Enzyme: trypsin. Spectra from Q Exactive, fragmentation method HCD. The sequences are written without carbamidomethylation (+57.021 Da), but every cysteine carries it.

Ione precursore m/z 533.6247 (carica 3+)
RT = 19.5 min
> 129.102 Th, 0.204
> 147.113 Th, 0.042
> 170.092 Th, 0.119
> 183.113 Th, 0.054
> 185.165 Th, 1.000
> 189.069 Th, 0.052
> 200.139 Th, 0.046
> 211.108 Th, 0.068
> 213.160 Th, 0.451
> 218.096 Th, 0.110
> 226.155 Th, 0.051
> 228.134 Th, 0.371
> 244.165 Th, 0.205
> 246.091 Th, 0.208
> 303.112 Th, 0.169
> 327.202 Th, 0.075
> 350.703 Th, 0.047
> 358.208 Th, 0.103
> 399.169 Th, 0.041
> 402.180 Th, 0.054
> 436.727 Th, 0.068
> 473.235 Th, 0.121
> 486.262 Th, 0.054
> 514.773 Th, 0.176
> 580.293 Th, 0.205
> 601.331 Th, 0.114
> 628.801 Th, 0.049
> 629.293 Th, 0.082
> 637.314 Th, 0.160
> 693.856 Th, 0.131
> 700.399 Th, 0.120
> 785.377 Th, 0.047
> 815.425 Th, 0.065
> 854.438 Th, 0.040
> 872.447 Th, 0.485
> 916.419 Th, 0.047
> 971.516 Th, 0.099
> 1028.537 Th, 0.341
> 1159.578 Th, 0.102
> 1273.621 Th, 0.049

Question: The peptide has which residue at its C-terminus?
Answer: K, lysine.

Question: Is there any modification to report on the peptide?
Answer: The answer is no.

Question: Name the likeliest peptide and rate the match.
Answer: IVLNMGVGDVKDNPK (99%)

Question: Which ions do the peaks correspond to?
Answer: 129.102 is y1-H2O | 147.113 is y1 | 185.165 is a2 | 189.069 is int MG | 200.139 is int LN-CO | 213.160 is b2 | 218.096 is int NM-CO | 226.155 is y2-H2O | 228.134 is int LN | 244.165 is y2 | 246.091 is int NM | 303.112 is int NMG | 327.202 is int VLN | 350.703 is y6(2+) | 358.208 is y3 | 402.180 is int NMGV | 436.727 is y8(2+) | 473.235 is y4 | 486.262 is y9(2+) | 514.773 is y10(2+) | 580.293 is y11(2+) | 601.331 is y5 | 628.801 is y12-NH3(2+) | 637.314 is y12(2+) | 693.856 is y13(2+) | 700.399 is y6 | 815.425 is y7 | 854.438 is y8-H2O | 872.447 is y8 | 971.516 is y9 | 1028.537 is y10 | 1159.578 is y11 | 1273.621 is y12

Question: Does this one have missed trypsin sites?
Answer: 1 found, after K11.

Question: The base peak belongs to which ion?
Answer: The peak at m/z 185.165 is a2: the first 2 residues (IV), charge 1+, minus CO.

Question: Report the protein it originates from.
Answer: Large ribosomal subunit protein uL5 (rplE, A3DJI4, Acetivibrio thermocellus), residues 36 to 50.

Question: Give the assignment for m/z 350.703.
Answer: m/z 350.703 is labelled y6(2+), which refers to the last 6 residues (VKDNPK), charge 2+.